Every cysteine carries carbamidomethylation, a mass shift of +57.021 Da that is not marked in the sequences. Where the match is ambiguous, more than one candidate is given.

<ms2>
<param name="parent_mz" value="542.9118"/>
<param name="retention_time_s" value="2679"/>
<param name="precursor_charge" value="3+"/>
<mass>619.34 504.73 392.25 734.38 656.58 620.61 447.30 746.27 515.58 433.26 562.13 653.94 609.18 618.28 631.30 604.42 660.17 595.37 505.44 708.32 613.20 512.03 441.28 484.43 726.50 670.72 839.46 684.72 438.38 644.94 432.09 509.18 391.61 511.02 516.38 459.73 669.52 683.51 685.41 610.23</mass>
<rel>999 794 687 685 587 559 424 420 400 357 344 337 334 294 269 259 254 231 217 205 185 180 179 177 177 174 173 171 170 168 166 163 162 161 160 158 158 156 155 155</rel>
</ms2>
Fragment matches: y4 at 392.25 | y7 at 619.34 | y8 at 734.38 | y9²⁺ at 441.28 | b5 at 631.30 | b6 at 746.27 | b7²⁺ at 447.30 | b8²⁺ at 504.73 | b10²⁺ at 562.13 | b11²⁺ at 618.28 | b12²⁺ at 653.94 | b7-H2O²⁺ at 438.38 | b12-H2O²⁺ at 644.94
Peptide call: MHQSFDFDGGIASSK - 99%
Elemental formula: C70H103N19O24S
Explained intensity: 48%
Backbone bonds with an ion: 7 of 14
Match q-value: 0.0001
Residues whose order the peaks leave open: M1-F5, S13-K15

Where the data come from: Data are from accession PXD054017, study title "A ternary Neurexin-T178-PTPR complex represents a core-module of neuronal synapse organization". Species listed for the study: Mus musculus and Rattus norvegicus. Experimental condition: material: brain membrane fraction; genotype: NRX3 knockout; treatment: affinity purification with anti-NRX3; method: Orbitrap Elite, CID top10. Proteins were digested with trypsin. The fragmentation method was CID. Fragment m/z values are accurate only to about 0.5.